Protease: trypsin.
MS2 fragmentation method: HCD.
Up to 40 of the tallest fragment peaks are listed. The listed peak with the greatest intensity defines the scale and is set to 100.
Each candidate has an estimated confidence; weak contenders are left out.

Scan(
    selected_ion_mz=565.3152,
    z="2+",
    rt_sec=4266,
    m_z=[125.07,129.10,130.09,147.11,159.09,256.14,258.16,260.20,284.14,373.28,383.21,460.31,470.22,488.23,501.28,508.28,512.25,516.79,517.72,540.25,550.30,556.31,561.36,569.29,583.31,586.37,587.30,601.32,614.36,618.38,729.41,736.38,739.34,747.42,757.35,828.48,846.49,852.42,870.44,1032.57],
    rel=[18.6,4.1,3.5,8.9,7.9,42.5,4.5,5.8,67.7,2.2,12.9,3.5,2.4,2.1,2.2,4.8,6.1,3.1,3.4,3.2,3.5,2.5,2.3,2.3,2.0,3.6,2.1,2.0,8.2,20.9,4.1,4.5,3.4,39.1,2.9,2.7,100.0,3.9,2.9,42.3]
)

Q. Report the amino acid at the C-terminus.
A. Lysine, symbol K.

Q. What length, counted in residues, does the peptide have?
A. 10 residues in total.

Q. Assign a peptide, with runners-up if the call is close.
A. PWVEGTSLLK (confidence 0.99)

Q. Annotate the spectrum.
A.
  129.10 y1-H2O+
  130.09 y1-NH3+
  147.11 y1+
  159.09 imm(W)
  256.14 a2+
  260.20 y2+
  284.14 b2+
  373.28 y3+
  383.21 b3+
  460.31 y4+
  508.28 y9-NH3++
  512.25 b4+
  516.79 y9++
  556.31 p-H2O++
  561.36 y5+
  618.38 y6+
  729.41 y7-H2O+
  739.34 b7-H2O+
  747.42 y7+
  757.35 b7+
  828.48 y8-H2O+
  846.49 y8+
  852.42 b8-H2O+
  870.44 b8+
  1032.57 y9+

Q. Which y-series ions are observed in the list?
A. y1, y2, y3, y4, y5, y6, y7, y8 and y9.